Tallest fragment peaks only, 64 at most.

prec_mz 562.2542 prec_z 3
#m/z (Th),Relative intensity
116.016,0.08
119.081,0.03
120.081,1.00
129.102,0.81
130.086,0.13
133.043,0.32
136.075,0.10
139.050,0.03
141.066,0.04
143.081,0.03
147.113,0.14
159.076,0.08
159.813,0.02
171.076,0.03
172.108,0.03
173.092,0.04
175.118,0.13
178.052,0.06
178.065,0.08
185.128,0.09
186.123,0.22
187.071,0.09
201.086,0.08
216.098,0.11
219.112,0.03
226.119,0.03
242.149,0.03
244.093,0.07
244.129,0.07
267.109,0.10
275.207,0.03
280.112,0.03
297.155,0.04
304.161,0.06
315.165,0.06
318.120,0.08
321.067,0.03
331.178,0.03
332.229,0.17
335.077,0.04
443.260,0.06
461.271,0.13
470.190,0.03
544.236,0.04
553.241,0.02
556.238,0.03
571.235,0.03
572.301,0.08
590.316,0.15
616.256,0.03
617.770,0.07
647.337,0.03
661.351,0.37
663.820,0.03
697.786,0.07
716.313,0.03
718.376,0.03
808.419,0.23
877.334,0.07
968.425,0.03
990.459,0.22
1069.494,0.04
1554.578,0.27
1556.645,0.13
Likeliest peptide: (cam)-ADDKETC(cam)FAEEGKK [65%]
Assignments: 120.081 [imm(F)], 129.102 [y1-H2O], 130.086 [y1-NH3], 133.043 [imm(C(cam))], 147.113 [y1], 159.076 [internal EG-CO], 173.092 [internal AE-CO], 186.123 [internal GK], 187.071 [internal EG], 201.086 [internal AE], 216.098 [a2], 219.112 [internal FA], 244.093 [b2], 244.129 [internal DK], 275.207 [y2], 297.155 [internal EGK-H2O], 315.165 [internal EGK], 331.178 [y6++], 332.229 [y3], 443.260 [y4-H2O], 461.271 [y4], 470.190 [b4-NH3], 572.301 [y5-H2O], 590.316 [y5], 616.256 [b5], 661.351 [y6], 663.820 [y11++], 808.419 [y7], 877.334 [b7], 1069.494 [y9]

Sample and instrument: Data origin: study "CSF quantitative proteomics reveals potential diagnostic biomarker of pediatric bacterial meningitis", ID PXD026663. The biological material was derived from Homo sapiens. Conditions of this sample: material: cerebrospinal fluid. Enzyme: trypsin. The mass spectrometer was Q Exactive. Note that fragments of known charge are reported as if singly charged.